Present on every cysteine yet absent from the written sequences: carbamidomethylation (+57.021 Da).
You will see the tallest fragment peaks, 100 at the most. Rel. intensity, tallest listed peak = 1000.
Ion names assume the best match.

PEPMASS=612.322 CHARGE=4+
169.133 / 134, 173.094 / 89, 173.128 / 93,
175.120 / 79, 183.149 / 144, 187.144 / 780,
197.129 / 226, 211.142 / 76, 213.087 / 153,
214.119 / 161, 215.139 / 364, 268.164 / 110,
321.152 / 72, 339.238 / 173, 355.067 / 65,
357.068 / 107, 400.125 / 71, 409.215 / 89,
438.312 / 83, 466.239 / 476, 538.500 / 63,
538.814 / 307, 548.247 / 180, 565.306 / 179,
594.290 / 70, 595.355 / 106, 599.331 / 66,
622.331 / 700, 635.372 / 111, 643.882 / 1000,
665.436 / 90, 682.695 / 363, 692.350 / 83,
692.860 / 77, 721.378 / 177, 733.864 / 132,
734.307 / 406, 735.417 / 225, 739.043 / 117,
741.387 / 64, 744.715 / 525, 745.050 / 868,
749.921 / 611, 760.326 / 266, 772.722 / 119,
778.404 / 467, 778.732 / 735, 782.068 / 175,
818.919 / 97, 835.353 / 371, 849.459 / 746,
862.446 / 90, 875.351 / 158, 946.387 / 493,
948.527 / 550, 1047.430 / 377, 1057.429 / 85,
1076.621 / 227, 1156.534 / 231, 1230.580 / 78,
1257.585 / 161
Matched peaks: 175.120 y1 +R | 409.215 y3 +AY | 466.239 y4 +G | 565.306 y5 +V | 622.331 y6 +G | 735.417 y7 +L | 849.459 y8 +N | 948.527 y9 +V | 1076.621 y10 +K | 538.814 y10^2+ | 595.355 y11^2+ +L | 643.882 y12^2+ +P | 749.921 y14^2+ +PD | 682.695 y18^3+ | 744.715 y20^3+ +AD | 778.404 y21^3+ +T | 215.139 b2 +LT | 1257.585 b11 | 321.152 y2-NH3 | 635.372 y12-NH3^2+ | 197.129 b2-H2O | 268.164 b3-H2O | 187.144 a2 | 173.094 internal TA | 183.149 internal PL-CO | 211.142 internal PL | 213.087 internal DP | 214.119 internal VN | 339.238 internal PLK | 548.247 internal DFRE | 665.436 internal PLKVNL | 745.050 y20^3+ isotope | 778.732 y21^3+ isotope
Peptide call: LTADFREDPDPLKVNLGVGAYR - high
Modifications: none
Molecular formula: C109H172N30O34
Monoisotopic mass: 2445.2652 Da
Explained intensity: 72%
Bond coverage: 15 of 21
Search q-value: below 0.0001
Protein match: Aspartate aminotransferase (Got1, G3GZZ0)
Protein positions: 21-42
Measured neutral mass: 2445.259 Da

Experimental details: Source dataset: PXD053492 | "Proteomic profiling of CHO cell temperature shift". Taxon: Cricetulus griseus. Experimental condition: strain: CHO-K1 (monoclonal antibody producing); material: cells; medium: SFM-II; treatment: 37 °C (no shift). Cleavage enzyme: trypsin. Fragmentation: HCD; instrument: Orbitrap Eclipse.